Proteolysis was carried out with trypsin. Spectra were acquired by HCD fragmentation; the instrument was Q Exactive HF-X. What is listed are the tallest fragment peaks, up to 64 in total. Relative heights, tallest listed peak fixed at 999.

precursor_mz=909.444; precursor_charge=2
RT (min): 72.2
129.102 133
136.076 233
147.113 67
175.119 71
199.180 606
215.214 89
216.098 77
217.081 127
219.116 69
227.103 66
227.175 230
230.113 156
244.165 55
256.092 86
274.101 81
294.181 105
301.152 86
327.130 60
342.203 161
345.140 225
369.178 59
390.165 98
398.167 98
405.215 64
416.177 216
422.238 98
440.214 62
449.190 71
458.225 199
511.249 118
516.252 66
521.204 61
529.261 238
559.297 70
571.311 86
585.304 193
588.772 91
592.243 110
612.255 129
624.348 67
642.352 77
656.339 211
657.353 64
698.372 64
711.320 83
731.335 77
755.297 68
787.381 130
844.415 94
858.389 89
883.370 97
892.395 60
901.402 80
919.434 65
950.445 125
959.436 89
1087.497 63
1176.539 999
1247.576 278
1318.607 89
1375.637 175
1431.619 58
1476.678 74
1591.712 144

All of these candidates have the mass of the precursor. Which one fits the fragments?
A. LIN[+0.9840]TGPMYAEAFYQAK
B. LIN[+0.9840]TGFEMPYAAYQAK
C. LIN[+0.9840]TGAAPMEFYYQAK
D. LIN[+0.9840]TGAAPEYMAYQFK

Candidate D, LIN[+0.9840]TGAAPEYMAYQFK.

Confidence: 99%
Ion assignments:
y1: 147.113
y2: 294.181
y3: 422.238
y4: 585.304
y5: 656.339
y6: 787.381
y7: 950.445
y9: 1176.539
y9^2+: 588.772
y10: 1247.576
y11: 1318.607
y12: 1375.637
y13: 1476.678
y14: 1591.712
b2: 227.175
b3: 342.203
b6: 571.311
b7: 642.352
y1-H2O: 129.102
y3-NH3: 405.215
a2: 199.180
int N[+0.9840]T: 217.081
int PE: 227.103
int TGA: 230.113
int TGAA: 301.152
int N[+0.9840]TGA: 345.140
int AAPE: 369.178
int PEY: 390.165
int PEYM: 521.204
int PEYMA: 592.243
Y immonium: 136.076